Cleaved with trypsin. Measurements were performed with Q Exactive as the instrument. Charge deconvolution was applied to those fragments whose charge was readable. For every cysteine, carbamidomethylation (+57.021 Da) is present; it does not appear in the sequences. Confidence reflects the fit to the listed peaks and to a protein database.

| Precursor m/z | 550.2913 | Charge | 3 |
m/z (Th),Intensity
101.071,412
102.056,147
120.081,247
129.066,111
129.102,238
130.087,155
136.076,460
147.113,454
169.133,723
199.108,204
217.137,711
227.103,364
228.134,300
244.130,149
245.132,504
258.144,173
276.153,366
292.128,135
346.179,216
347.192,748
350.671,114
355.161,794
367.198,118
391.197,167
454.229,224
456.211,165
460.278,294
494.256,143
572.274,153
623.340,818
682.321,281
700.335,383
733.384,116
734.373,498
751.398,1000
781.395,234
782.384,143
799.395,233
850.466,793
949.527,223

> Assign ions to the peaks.
y6 = 751.398, y5 = 623.340, int PEQ = 355.161, y7 = 850.466, y3 = 347.192, a2 = 217.137, b2 = 245.132, y6-NH3 = 734.373, Imm-Y = 136.076, y1 = 147.113, Imm-Q = 101.071, b6 = 700.335, y2 = 276.153, int PE = 227.103, int QV = 228.134, y4 = 460.278, b6-H2O = 682.321, y1-H2O = 129.102, b7-H2O = 781.395, b7 = 799.395, int PEQV = 454.229, y8 = 949.527, b3 = 346.179, int TP = 199.108, y2-H2O = 258.144, int VQY = 391.197, int TPEQ = 456.211, y1-NH3 = 130.087, b5 = 572.274, Imm-E = 102.056, int QY = 292.128, y6-H2O++ = 367.198, y6-H2O = 733.384

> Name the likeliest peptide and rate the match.
LMTPEQVVQYIAEK
Estimated probability: 0.99

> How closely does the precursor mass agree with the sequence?
Calculated m/z 550.2920 implies an error of -1.3 ppm.

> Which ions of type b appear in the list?
b2, b3, b5, b6 and b7.

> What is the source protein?
Acyl carrier protein (ndufab1a, Q6DH81), residues 137 to 150.